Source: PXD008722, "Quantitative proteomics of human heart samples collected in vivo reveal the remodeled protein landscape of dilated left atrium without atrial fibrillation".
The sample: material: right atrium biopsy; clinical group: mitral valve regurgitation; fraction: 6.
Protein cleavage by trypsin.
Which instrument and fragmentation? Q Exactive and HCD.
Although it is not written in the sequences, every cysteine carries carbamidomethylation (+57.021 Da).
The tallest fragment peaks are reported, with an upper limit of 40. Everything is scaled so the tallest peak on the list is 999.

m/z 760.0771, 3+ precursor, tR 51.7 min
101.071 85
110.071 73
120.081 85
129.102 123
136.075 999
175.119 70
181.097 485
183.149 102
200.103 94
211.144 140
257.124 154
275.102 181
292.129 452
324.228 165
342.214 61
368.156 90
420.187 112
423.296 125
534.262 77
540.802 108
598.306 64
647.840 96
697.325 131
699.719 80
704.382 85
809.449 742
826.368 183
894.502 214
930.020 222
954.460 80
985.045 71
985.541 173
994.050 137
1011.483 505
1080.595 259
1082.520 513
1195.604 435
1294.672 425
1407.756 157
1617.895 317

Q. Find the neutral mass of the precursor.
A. Mass (neutral) 2277.209 Da, computed as (m/z − 1.00728) × 3.

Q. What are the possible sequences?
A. YQQAGLPLIVLAGKEYGAGSSR (99%)

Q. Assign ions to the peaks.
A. 101.071 [Q immonium], 136.075 [Y immonium], 175.119 [y(1)], 183.149 [internal-LP-CO], 200.103 [internal-QA], 211.144 [internal-LP], 257.124 [internal-QQ], 275.102 [b(2)-NH3], 292.129 [b(2)], 324.228 [internal-LPL], 420.187 [b(3)], 423.296 [internal-PLIV], 534.262 [y(6)], 598.306 [y(12)++], 647.840 [y(13)++], 697.325 [y(7)], 704.382 [y(14)++], 809.449 [y(16)++], 826.368 [y(8)], 894.502 [y(18)++], 930.020 [y(19)++], 954.460 [y(9)], 985.045 [y(20)-H2O++], 985.541 [y(20)-NH3++], 994.050 [y(20)++], 1011.483 [y(10)], 1082.520 [y(11)], 1195.604 [y(12)], 1294.672 [y(13)], 1407.756 [y(14)], 1617.895 [y(16)]

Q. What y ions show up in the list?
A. y1, y6, y7, y8, y9, y10, y11, y12, y13, y14, y16, y18, y19 and y20.

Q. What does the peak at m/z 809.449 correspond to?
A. Assignment for m/z 809.449: y(16)++, i.e. the last 16 residues (PLIVLAGKEYGAGSSR), charge 2+.